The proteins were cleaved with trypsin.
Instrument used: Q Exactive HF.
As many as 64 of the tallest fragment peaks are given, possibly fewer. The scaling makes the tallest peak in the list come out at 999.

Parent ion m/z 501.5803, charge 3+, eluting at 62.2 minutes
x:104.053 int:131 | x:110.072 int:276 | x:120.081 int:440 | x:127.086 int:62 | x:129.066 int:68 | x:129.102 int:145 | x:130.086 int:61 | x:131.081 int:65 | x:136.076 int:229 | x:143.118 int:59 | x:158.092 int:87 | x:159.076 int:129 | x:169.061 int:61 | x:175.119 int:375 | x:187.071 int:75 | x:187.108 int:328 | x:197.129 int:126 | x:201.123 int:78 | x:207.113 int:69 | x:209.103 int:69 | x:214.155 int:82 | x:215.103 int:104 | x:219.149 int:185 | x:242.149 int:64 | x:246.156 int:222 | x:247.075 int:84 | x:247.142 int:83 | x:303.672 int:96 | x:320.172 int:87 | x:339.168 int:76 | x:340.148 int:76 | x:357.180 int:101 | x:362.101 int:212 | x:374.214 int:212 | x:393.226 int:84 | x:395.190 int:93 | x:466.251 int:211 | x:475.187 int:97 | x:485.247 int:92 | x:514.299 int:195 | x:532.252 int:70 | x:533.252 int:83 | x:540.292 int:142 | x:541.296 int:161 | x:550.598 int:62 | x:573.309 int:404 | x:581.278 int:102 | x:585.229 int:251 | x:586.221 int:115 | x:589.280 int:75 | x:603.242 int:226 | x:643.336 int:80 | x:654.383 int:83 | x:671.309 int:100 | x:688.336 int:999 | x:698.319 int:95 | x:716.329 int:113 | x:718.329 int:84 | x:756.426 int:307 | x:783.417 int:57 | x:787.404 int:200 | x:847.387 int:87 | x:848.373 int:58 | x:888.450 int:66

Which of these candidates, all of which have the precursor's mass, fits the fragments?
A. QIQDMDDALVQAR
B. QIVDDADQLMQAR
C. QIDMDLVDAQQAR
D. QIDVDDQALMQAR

Answer: C, QIDMDLVDAQQAR. Matched b and y fragment ions: 4 for A, 4 for B, 10 for C and 5 for D.

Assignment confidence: confident, 99%
Fragment assignments: 175.12 y1+, 246.16 y2+, 374.21 y3+, 573.31 y5+, 688.34 y6+, 787.40 y7+, 242.15 b2+, 357.18 b3+, 603.24 b5+, 716.33 b6+, 158.09 y1-NH3+, 485.25 y4-NH3+, 671.31 y6-NH3+, 339.17 b3-H2O+, 340.15 b3-NH3+, 585.23 b5-H2O+, 586.22 b5-NH3+, 698.32 b6-H2O+, 214.16 a2+, 159.08 int. DA-CO, 187.07 int. DA, 187.11 int. VD-CO, 215.10 int. VD, 247.08 int. DM, 362.10 int. DMD, 475.19 int. IDMD, 104.05 M immonium